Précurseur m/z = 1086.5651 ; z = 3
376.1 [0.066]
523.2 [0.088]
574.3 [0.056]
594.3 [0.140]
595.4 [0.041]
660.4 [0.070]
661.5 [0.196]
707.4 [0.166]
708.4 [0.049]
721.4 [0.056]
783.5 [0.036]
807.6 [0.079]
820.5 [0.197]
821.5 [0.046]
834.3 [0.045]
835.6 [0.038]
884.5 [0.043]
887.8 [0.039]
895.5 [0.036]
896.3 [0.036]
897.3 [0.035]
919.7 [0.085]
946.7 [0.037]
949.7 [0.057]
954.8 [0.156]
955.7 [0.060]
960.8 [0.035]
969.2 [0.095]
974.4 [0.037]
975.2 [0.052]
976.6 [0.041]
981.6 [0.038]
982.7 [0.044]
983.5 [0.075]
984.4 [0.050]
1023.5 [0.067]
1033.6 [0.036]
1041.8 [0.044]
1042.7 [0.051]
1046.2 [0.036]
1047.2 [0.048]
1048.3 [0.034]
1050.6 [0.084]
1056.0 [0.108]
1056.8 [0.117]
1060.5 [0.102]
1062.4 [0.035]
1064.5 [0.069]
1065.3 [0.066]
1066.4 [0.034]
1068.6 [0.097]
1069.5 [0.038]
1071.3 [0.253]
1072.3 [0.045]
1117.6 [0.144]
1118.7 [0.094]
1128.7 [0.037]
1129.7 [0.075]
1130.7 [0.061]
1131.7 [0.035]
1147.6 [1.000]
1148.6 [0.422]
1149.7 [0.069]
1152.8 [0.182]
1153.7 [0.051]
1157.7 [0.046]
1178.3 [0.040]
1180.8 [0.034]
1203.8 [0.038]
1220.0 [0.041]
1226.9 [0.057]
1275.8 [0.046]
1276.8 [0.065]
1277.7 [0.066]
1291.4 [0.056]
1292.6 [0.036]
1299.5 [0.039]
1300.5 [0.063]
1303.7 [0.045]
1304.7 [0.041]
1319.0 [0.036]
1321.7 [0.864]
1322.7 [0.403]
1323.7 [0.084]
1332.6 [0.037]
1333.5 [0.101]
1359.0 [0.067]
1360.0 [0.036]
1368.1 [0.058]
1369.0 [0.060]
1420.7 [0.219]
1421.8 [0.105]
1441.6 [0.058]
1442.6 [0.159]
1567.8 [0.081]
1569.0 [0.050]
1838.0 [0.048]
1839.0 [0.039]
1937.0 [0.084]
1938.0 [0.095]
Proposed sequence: GKYVVLFFYPLDFTFVC(+71.04)PTEIIAFSNR (confidence 90%)
Molecular formula: C159H229N33O39S | Theoretical neutral mass: 3256.6671 Da | Neutral mass: 3256.673 Da
Peak annotations:
m/z 523.2: y4
m/z 574.3: y10^2
m/z 594.3: y5
m/z 595.4: y5+i
m/z 660.4: b6
m/z 661.5: y11^2
m/z 707.4: y6
m/z 708.4: y6+i
m/z 807.6: b7
m/z 820.5: y7
m/z 821.5: y7+i
m/z 919.7: b15^2
m/z 969.2: b16^2
m/z 1050.6: y9
m/z 1056.0: b17^2
m/z 1071.3: y18^2
m/z 1117.6: b9
m/z 1118.7: b9+i
m/z 1147.6: y10
m/z 1148.6: y10+i
m/z 1152.8: y19^2
m/z 1303.7: y11-H2O
m/z 1321.7: y11
m/z 1322.7: y11+i
m/z 1332.6: b22^2
m/z 1420.7: y12
m/z 1421.8: y12+i
m/z 1567.8: y13
m/z 1569.0: y13+i
m/z 1838.0: b15
m/z 1839.0: b15+i
m/z 1937.0: b16
m/z 1938.0: b16+i

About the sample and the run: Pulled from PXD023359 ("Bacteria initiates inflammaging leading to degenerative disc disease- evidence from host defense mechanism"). The origin of the sample is Homo sapiens. Proteolysis: trypsin. Acquisition details: instrument LTQ Orbitrap Velos, fragmentation CID. Low-resolution MS/MS; allow 0.5 m/z on fragment masses.